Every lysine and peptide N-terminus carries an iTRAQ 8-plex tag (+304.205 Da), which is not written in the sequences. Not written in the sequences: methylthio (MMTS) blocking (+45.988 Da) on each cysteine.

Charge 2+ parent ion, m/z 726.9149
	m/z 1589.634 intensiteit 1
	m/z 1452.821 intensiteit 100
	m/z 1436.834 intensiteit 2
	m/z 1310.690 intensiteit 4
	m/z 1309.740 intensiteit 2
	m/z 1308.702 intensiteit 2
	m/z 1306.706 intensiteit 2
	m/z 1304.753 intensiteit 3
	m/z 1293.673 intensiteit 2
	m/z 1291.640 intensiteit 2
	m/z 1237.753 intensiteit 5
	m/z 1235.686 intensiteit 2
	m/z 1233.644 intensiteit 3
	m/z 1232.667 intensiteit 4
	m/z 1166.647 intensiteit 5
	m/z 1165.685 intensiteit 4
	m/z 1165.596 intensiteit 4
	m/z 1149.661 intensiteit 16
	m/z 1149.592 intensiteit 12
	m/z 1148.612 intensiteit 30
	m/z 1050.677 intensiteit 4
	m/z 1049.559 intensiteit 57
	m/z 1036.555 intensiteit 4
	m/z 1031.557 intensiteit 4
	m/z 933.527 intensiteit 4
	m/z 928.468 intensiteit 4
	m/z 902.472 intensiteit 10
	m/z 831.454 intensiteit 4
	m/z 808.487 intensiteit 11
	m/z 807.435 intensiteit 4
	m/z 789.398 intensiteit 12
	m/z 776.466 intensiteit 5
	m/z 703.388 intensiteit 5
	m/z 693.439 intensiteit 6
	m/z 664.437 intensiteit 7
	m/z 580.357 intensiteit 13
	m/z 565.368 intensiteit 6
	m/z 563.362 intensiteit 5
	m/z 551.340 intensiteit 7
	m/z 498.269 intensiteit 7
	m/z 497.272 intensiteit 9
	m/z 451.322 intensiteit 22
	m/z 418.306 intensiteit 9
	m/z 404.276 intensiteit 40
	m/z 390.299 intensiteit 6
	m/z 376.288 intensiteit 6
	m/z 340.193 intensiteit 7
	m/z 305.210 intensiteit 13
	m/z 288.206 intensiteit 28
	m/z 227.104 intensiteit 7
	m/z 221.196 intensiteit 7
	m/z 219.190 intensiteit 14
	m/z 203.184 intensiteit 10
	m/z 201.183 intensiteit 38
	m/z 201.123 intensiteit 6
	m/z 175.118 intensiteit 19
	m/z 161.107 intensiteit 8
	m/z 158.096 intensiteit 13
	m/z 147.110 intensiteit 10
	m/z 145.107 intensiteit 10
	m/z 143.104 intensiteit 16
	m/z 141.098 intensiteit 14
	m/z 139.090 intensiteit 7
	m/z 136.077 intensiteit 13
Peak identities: y1 +R at 175.118, y2 +L at 288.206, y7 at 789.398, y8 +L at 902.472, y9 +F at 1049.559, b1 +V at 404.276, b2 +F at 551.340, b3 +L at 664.437, b5 +SG at 808.487, y4-NH3 at 497.272, a1 at 376.288, prec at 1452.821
Best hit: VFLSGMPELR, probability 0.99
PTMs: only the fixed ones | Elemental formula: C59[13C]7H109N16[15N]O17S | Precursor mass error: +2.7 ppm | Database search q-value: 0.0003

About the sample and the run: The biological material was derived from Homo sapiens. Experimental condition: strain: Calu-3; material: cells. Protein cleavage by trypsin. Data were collected on TripleTOF 5600.